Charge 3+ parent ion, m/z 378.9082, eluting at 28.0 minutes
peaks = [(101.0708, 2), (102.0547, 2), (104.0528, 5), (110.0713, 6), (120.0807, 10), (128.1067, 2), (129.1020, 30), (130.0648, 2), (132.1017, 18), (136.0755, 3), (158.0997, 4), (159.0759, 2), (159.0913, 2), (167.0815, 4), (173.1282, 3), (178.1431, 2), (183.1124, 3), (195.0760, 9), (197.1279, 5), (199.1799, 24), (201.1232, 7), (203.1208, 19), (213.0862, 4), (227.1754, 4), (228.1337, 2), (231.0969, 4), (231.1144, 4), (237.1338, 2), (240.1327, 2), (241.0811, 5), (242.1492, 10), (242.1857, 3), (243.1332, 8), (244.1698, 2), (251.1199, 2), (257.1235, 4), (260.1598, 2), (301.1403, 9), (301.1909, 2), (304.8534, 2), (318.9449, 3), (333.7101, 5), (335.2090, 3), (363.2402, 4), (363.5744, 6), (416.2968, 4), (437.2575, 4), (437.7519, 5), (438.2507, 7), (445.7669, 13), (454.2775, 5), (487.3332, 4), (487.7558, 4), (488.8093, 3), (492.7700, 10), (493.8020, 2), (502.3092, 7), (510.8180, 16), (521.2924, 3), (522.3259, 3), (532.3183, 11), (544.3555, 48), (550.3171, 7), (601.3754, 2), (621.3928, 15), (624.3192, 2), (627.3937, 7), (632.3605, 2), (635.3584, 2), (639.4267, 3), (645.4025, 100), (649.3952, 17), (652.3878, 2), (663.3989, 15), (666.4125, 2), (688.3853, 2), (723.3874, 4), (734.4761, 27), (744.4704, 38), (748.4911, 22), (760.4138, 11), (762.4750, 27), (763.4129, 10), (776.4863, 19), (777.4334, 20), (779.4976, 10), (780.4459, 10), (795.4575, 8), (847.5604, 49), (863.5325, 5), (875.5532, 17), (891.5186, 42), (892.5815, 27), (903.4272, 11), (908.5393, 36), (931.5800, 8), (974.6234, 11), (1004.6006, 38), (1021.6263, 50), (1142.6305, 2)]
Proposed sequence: LLKQRHVQL (firm)
Mods: none; Precursor error: -0.5 ppm; Bonds covered: 8 of 8; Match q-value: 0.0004; Order not fixed by the main ion series: none
Identified fragments: {"imm Q": 101.0708, "imm H": 110.0713, "y1": 132.1017, "a2": 199.1799, "b2": 227.1754, "y4-NH3++": 240.1327, "y2-H2O": 242.1492, "y2-NH3": 243.1332, "y2": 260.1598, "b8-NH3++": 493.8020, "b8++": 502.3092, "internal QRHV": 521.2924, "internal KQRH": 550.3171, "y5-NH3": 635.3584, "b5": 639.4267, "y5": 652.3878, "a6": 748.4911, "y6-NH3": 763.4129, "b6": 776.4863, "y6": 780.4459, "a7": 847.5604, "b7": 875.5532, "y7-NH3": 891.5186, "y7": 908.5393, "y8-NH3": 1004.6006, "y8": 1021.6263}

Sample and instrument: The sample is from Homo sapiens. Conditions of this sample: strain: C8166; material: T cell line cells; treatment: HIV-1 IIIB infection; extract: HLA class I-bound peptides (W6/32 immunoprecipitation). No protease was added before measurement. The measurements were made on Orbitrap Fusion Lumos.